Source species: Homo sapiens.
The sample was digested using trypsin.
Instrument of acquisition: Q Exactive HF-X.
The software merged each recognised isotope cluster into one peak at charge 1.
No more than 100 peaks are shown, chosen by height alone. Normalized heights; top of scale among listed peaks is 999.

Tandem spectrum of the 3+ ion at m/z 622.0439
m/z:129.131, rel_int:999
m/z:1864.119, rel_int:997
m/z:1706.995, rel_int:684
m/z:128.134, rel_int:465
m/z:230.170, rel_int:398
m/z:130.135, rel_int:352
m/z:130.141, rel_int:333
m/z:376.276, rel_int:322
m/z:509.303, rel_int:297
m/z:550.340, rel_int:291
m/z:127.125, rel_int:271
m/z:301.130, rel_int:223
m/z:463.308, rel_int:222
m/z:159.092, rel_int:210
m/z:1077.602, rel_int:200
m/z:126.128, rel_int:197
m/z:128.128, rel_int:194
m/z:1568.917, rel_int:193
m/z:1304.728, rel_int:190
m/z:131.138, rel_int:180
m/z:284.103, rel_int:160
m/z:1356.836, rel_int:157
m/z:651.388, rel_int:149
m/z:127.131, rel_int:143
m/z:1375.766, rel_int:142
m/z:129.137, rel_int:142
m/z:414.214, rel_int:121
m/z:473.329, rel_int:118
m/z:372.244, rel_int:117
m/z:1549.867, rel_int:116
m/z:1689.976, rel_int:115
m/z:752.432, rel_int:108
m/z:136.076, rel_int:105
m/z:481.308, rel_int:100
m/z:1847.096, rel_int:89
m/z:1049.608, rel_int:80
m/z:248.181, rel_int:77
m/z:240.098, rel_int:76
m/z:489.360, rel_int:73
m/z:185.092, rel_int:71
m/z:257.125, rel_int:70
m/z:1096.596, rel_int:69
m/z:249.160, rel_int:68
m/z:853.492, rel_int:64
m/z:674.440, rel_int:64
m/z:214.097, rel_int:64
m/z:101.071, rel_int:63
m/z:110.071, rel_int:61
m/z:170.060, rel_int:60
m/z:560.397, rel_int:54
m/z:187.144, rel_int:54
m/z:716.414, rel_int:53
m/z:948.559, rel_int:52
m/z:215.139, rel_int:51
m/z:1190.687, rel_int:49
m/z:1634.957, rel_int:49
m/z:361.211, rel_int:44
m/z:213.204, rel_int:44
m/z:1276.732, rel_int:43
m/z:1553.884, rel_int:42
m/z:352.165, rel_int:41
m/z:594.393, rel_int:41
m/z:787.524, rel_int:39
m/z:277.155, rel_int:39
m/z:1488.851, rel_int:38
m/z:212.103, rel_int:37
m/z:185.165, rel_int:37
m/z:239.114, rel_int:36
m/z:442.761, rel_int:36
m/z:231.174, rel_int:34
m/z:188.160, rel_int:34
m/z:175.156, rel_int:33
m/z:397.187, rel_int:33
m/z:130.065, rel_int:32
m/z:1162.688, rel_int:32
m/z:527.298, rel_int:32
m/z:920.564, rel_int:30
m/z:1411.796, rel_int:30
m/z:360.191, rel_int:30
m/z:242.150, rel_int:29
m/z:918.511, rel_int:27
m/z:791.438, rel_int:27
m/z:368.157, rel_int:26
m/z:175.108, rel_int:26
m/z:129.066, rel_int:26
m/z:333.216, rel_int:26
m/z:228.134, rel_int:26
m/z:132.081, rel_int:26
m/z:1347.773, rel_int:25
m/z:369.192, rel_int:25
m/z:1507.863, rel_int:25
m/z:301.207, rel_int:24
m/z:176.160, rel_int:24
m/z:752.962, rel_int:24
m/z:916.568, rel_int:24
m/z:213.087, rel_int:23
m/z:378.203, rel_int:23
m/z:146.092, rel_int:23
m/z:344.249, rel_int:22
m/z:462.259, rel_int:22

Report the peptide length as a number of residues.
Length: 10 residues.

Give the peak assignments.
[(126.128, "reporter"), (127.125, "reporter"), (127.131, "reporter"), (128.128, "reporter"), (128.134, "reporter"), (129.131, "reporter"), (129.137, "reporter"), (130.135, "reporter"), (130.141, "reporter"), (131.138, "reporter"), (230.170, "whole tag"), (231.174, "whole tag 13C"), (333.216, "a1"), (361.211, "b1"), (376.276, "y1"), (462.259, "b2"), (489.360, "y2"), (560.397, "y3"), (674.440, "y4"), (787.524, "y5"), (916.568, "y6"), (920.564, "a4"), (948.559, "b4"), (1049.608, "a5"), (1077.602, "b5"), (1162.688, "a6"), (1190.687, "b6"), (1276.732, "a7"), (1304.728, "b7"), (1347.773, "a8"), (1375.766, "b8"), (1488.851, "b9"), (1864.119, "prec")]

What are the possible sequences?
* (tmt)-MTK(tmt)EELNALK(tmt): near certain